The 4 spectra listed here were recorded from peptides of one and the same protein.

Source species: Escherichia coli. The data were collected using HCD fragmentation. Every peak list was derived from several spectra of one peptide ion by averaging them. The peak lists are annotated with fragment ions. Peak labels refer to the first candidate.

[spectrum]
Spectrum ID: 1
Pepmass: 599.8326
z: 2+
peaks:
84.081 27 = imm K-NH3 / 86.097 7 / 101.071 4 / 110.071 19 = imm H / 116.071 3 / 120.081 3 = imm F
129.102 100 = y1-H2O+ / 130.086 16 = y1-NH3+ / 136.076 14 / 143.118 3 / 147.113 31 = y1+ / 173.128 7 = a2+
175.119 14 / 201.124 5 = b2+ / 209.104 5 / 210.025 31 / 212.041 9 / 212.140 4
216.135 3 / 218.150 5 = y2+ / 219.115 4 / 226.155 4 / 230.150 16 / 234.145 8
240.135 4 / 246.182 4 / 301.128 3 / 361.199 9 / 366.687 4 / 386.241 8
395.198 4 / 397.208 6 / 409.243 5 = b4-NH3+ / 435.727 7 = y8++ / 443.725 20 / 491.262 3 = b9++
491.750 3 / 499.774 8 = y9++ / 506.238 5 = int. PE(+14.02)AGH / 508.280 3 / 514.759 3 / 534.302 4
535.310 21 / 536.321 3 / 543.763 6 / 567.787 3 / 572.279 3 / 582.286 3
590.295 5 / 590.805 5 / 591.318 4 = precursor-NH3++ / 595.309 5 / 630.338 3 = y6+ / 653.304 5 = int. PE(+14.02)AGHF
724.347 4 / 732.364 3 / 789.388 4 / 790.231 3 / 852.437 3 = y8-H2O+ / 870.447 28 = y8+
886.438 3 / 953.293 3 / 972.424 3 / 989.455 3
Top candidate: VTKPE(+14.02)AGHFAK
ID confidence: almost certain

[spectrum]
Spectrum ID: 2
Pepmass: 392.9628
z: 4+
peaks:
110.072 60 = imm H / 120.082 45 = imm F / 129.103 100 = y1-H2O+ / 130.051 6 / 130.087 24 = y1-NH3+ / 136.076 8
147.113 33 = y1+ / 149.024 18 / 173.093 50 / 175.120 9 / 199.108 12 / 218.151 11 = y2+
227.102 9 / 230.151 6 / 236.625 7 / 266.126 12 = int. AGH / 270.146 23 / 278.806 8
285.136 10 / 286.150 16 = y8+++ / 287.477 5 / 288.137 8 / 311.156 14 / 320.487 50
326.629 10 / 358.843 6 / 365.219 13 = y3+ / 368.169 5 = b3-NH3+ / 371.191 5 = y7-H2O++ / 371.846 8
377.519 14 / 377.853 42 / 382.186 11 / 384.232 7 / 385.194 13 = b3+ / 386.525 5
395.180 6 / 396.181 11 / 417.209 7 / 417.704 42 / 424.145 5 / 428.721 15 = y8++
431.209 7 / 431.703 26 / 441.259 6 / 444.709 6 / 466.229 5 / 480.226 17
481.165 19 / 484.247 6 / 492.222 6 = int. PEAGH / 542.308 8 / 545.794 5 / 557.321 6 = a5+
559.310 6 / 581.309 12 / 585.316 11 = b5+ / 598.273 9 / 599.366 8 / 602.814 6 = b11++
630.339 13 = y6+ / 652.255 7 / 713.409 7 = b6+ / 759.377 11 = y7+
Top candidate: ANR(+43.01)VTKPEAGHFAK
ID confidence: almost certain

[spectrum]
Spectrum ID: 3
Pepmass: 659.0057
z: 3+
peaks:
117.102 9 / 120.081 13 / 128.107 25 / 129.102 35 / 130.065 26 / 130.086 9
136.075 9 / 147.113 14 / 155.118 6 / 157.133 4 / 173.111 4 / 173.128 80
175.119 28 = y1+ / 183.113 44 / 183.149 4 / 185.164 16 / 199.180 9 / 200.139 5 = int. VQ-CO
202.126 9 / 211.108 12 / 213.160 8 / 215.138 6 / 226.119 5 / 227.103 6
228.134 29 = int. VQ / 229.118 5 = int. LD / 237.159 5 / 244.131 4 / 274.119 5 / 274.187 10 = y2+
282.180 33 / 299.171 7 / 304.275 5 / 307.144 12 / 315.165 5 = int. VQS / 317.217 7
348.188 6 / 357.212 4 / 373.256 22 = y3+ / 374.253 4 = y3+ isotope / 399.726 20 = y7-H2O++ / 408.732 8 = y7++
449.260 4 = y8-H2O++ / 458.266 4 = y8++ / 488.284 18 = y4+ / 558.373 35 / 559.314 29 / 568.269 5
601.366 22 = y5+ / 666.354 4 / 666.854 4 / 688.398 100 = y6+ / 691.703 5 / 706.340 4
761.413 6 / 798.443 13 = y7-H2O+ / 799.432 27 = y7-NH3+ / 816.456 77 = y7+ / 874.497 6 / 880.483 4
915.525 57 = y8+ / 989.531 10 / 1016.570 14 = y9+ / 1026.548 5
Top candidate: AGQM(+15.99)GNERVTVQSLDVVR
ID confidence: almost certain

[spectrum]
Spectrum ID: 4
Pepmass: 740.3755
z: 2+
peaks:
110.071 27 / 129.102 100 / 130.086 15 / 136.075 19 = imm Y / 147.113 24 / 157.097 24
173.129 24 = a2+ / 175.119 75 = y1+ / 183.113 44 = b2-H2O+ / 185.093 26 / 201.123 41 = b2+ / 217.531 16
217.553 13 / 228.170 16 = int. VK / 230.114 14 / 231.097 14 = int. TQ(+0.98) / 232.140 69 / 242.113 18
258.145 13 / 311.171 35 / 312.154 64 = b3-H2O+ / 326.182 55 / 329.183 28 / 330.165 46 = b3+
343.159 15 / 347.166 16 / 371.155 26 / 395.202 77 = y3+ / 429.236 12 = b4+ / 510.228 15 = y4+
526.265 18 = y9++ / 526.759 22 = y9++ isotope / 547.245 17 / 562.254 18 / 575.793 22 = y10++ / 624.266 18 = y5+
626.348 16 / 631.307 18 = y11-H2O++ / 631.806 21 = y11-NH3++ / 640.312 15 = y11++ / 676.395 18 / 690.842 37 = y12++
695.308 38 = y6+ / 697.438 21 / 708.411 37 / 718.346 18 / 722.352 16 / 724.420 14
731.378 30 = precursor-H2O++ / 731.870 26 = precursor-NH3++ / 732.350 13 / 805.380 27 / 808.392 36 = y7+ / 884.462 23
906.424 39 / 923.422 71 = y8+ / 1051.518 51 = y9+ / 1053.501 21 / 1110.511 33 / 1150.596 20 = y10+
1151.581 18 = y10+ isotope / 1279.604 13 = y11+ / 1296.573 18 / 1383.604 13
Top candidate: VTQ(+0.98)VKDLANDGYR
ID confidence: almost certain

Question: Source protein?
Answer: Large ribosomal subunit protein uL3 (rplC, P60438).

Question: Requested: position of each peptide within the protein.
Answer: VTQVKDLANDGYR (34-46), ANRVTKPEAGHFAK (57-70), VTKPEAGHFAK (60-70), AGQMGNERVTVQSLDVVR (162-179).

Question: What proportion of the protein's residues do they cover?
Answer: The sequence coverage is 45 of 209 residues, equal to 22%.